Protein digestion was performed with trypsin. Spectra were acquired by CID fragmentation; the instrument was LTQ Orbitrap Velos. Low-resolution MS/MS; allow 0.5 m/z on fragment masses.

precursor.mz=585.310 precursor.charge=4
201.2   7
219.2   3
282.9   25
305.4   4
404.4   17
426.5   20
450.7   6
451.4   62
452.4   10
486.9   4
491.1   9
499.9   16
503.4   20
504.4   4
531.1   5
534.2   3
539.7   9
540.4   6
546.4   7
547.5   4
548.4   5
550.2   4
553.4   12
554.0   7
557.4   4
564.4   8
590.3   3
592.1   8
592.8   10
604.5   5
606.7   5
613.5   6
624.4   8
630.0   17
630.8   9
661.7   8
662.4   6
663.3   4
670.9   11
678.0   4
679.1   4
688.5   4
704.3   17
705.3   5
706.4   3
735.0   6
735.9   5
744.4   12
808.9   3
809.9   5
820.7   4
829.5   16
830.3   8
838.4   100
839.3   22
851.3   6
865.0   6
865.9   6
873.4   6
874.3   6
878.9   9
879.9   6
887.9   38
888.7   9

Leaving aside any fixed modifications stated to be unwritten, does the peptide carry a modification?
Yes. On the peptide: an iTRAQ 8-plex tag on the N-terminus, oxidation on M6 and an iTRAQ 8-plex tag on K15.

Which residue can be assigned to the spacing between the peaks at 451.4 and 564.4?
Observed difference: 113.0. Matching residue: leucine or isoleucine (L/I). Residue mass: 113.1.

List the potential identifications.
(itraq8)-VVSNFM(ox)DFDENGVLK(itraq8) (very high, 99%)

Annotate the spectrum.
451.4  y1
564.4  y2
282.9  y2 2+
539.7  y7 2+
613.5  y8 2+
670.9  y9 2+
404.4  b1
503.4  b2
704.3  b4
426.5  b5 2+
499.9  b6 2+
838.4  b12 2+
887.9  b13 2+
829.5  b12-H2O 2+
878.9  b13-H2O 2+
452.4  y1 isotope
504.4  b2 isotope
705.3  b4 isotope

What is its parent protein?
5'-nucleotidase (Nt5c3a, A6K120, Rattus norvegicus), residues 221 to 235.